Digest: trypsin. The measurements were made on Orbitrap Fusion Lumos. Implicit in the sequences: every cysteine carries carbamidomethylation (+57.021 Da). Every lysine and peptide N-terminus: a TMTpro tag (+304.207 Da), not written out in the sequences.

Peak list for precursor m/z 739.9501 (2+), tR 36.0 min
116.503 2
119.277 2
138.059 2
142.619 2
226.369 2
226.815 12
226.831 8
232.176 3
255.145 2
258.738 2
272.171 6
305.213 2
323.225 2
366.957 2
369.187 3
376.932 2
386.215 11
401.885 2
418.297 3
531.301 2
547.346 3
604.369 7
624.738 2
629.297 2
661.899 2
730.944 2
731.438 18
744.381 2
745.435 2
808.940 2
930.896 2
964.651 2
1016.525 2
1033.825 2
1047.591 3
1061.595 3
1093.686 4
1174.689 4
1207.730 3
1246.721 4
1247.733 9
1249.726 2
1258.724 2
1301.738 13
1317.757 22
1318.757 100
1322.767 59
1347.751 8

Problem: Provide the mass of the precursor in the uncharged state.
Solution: The calculation (m/z − 1.00728) × 2 returns 1477.886 Da.

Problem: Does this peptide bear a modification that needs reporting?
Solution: No modifications to list.

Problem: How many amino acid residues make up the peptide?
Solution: 7 residues long.

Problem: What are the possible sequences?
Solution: LKNENPR
Match confidence: 0.98

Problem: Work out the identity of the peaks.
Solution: 272.171: y2 | 386.215: y3 | 629.297: y5 | 1061.595: y6 | 531.301: y6++ | 418.297: b1 | 964.651: b3 | 1093.686: b4 | 547.346: b4++ | 1207.730: b5 | 604.369: b5++ | 255.145: y2-NH3 | 369.187: y3-NH3 | 730.944: parent-H2O++ | 731.438: parent-NH3++ | 305.213: cleaved tag

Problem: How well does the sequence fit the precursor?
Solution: theoretical_mz=739.9504; error=-0.4 ppm.

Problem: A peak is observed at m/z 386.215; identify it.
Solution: The peak at m/z 386.215 is y3: the last 3 residues (NPR), charge 1+.

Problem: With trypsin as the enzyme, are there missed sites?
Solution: 1 skipped, after K2.

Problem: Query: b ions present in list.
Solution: b1, b3, b4 and b5.